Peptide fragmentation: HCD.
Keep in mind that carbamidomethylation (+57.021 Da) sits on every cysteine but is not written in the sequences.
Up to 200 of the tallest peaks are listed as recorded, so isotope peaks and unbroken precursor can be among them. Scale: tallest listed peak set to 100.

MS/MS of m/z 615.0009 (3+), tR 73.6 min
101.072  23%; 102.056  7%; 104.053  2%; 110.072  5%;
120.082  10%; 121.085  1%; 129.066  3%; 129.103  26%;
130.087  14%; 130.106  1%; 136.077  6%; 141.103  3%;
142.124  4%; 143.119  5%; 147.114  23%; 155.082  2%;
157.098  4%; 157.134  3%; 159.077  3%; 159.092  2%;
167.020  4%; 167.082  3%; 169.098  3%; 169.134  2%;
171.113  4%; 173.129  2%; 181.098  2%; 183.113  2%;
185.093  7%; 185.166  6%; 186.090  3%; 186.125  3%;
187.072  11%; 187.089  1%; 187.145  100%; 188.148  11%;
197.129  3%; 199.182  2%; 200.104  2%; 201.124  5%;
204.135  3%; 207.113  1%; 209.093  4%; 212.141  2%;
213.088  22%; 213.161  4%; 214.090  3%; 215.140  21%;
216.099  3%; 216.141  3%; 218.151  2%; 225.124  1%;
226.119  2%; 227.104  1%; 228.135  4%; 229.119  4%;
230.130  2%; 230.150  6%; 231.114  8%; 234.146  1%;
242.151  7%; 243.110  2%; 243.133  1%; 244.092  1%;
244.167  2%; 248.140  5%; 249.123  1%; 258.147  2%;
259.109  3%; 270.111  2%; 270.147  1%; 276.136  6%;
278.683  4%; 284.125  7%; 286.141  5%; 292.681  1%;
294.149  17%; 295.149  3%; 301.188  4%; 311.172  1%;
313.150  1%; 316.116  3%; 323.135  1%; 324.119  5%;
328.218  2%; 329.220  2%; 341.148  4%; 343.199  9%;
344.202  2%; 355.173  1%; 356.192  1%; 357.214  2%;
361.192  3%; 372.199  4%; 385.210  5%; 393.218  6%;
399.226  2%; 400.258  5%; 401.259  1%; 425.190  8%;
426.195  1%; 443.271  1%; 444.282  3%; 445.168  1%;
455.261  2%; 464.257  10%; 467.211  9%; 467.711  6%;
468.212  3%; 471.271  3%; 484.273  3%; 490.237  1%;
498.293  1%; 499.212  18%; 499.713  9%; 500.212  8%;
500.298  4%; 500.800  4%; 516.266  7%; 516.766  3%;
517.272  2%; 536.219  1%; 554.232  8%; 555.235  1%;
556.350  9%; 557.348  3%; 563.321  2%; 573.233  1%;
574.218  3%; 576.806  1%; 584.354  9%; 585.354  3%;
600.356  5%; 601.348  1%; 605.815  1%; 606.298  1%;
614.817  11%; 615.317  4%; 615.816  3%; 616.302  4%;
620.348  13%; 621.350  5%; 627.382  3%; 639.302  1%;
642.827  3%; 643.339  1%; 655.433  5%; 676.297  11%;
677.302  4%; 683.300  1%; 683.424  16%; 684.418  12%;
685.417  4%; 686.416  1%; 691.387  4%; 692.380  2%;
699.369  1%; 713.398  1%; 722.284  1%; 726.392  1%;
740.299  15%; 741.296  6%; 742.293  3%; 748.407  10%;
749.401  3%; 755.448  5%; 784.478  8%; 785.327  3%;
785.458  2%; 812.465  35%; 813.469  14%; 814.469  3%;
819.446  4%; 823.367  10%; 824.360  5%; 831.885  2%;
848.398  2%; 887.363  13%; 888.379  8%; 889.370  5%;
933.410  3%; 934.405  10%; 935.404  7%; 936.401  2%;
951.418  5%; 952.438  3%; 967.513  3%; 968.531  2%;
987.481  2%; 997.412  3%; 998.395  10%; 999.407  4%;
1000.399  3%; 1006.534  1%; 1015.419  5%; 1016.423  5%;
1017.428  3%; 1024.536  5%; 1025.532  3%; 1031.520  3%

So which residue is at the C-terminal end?
Lysine, i.e. K.

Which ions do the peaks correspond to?
y1 +K = 147.114; y2 +M(ox) = 294.149; y3 +V = 393.218; y4 +A = 464.257; y5 +V = 563.321; y6 +G = 620.348; y7 +A = 691.387; y8 +G = 748.407; y9 +A = 819.446; y11 +PD = 1031.520; y11^2 = 516.266; b2 +SQ = 216.099; b3 +R = 372.199; b4 +V = 471.271; b5 +L = 584.354; b5^2 = 292.681; b6 +V = 683.424; b7 +E = 812.465; b8^2 +P = 455.261; b9 +D = 1024.536; b11^2 +AG = 576.806; y1-18 = 129.103; y1-17 = 130.087; y2-64 = 230.150; y2-18 = 276.136; y3-64 = 329.220; y4-64 = 400.258; y6-64 = 556.350; y7-64 = 627.382; y9-64 = 755.448; b3-17 = 355.173; b9-18 = 1006.534; a4 = 443.271; internal GAG = 186.090; internal AGA = 200.104; internal AGV = 228.135; internal DAG = 244.092; internal PDA = 284.125; internal PDAG = 341.148; Q immonium = 101.072; E immonium = 102.056; M immonium = 104.053; y1-18 iso1 = 130.106; y4-64 iso1 = 401.259; y11^2 iso1 = 516.766; y11^2 iso2 = 517.272; y6-64 iso1 = 557.348; b5 iso1 = 585.354; y6 iso1 = 621.350; b7 iso1 = 813.469; b7 iso2 = 814.469; b9 iso1 = 1025.532

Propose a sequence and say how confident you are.
SQRVLVEPDAGAGVAVM(ox)K (confidence 0.99)

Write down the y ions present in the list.
y1, y2, y3, y4, y5, y6, y7, y8, y9 and y11.

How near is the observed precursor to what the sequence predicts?
Theoretical m/z = 614.9963, thus error = +7.6 ppm.

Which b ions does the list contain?
b2, b3, b4, b5, b6, b7, b8, b9 and b11.